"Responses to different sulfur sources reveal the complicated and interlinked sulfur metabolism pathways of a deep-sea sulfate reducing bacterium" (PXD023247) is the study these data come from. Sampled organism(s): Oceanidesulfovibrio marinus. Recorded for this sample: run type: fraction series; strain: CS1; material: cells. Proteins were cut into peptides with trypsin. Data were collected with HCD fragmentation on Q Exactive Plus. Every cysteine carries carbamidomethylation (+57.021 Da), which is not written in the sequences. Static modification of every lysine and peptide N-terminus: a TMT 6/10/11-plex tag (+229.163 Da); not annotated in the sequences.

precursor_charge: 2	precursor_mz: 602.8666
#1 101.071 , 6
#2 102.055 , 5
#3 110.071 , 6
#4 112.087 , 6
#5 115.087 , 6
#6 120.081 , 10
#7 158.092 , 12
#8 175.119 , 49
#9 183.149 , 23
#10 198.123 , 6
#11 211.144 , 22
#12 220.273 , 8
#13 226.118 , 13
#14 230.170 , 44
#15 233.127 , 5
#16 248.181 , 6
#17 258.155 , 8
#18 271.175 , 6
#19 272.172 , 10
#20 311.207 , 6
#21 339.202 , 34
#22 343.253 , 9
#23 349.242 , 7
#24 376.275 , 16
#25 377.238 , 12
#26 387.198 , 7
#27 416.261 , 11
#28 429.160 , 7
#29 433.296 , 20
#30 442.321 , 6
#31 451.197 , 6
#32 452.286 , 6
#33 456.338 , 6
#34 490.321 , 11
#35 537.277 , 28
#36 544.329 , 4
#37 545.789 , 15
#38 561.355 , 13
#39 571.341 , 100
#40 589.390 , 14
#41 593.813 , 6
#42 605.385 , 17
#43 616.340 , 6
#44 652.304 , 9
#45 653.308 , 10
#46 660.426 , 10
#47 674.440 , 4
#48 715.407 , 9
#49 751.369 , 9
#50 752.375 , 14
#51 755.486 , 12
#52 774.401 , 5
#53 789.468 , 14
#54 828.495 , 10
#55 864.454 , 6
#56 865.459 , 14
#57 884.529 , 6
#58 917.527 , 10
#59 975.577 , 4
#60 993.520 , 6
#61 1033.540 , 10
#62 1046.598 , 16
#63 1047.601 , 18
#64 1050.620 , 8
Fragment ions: 175.119 (y1+ +R) | 416.261 (y3+ +QL) | 616.340 (y5+ +AE) | 715.407 (y6+ +V) | 828.495 (y7+ +L) | 377.238 (b1+ +F) | 490.321 (b2+ +L) | 589.390 (b3+ +V) | 660.426 (b4+ +A) | 789.468 (b5+ +E) | 917.527 (b6+ +Q) | 158.092 (y1-NH3+) | 271.175 (y2-NH3+) | 349.242 (a1+) | 101.071 (imm Q) | 102.055 (imm E) | 112.087 (imm R-NH3) | 120.081 (imm F) | 230.170 (tag ion)
ID: FLVAEQLR - very high, 99%
Mods: only the fixed ones; Formula: C53[13C]4H94N13[15N]O14; Calculated mass: 1203.7178 Da; Precursor error: +0.7 ppm; Matched intensity: 31%; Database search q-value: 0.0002; Neutral mass: 1203.719 Da
Probably co-isolated: VLYPSEDVIQGK/3 at m/z 602.68, with 376.275 (y1+) | 433.296 (y2+) | 442.321 (b2+) | 561.355 (y3+) | 605.385 (b3+) | 674.440 (y4+) | 1033.540 (b7+)